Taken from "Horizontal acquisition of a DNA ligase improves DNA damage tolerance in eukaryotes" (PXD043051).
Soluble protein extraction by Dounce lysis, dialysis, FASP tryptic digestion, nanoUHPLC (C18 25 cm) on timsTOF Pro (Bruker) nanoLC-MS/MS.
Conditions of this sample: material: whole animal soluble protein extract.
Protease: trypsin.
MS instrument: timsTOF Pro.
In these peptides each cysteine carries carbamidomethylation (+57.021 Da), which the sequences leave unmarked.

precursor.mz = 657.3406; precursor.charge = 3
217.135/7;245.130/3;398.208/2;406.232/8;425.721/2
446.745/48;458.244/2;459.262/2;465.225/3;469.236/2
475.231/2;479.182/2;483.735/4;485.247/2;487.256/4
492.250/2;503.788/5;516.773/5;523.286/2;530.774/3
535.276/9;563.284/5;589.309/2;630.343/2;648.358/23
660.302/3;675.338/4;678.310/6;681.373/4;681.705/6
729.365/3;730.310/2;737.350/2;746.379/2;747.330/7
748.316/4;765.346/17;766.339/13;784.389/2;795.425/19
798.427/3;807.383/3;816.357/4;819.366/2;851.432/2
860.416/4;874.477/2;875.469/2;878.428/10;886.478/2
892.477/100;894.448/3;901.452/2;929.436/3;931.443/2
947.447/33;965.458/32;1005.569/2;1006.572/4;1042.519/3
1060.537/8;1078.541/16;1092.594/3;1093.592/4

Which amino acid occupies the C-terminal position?
Lysine, symbol K.

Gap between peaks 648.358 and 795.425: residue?
gap=147.067; residue=phenylalanine (F); residue mass=147.068

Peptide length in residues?
A total of 18 residues.

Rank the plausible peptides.
AKEYADSLSIPFLETSAK - almost certain

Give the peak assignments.
int(PF-CO) = 217.135; int(PF) = 245.130; y4 = 406.232; y8 2+ = 446.745; int(EYAD) = 479.182; int(PFLE) = 487.256; b4 = 492.250; b10-H2O 2+ = 530.774; y5 = 535.276; b5 = 563.284; y6-H2O = 630.343; y6 = 648.358; b6-H2O = 660.302; int(PFLETS) = 675.338; b6 = 678.310; a7 = 737.350; b7-H2O = 747.330; b7-NH3 = 748.316; b7 = 765.346; y7 = 795.425; b8-H2O = 860.416; y8-H2O = 874.477; b8 = 878.428; y8 = 892.477; b9-H2O = 947.447; b9 = 965.458; y9 = 1005.569; b10-H2O = 1060.537; b10 = 1078.541; y10 = 1092.594; y10 iso1 = 1093.592

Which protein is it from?
Uncharacterized protein (EDS130_LOCUS12722, A0A814JF98, Adineta ricciae), residues 136 to 153; it is shared, with other genes numbering 5.

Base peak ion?
Ion y8 is the peak at m/z 892.477: the last 8 residues (PFLETSAK), charge 1+.

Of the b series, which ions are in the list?
b4, b5, b6, b7, b8, b9 and b10.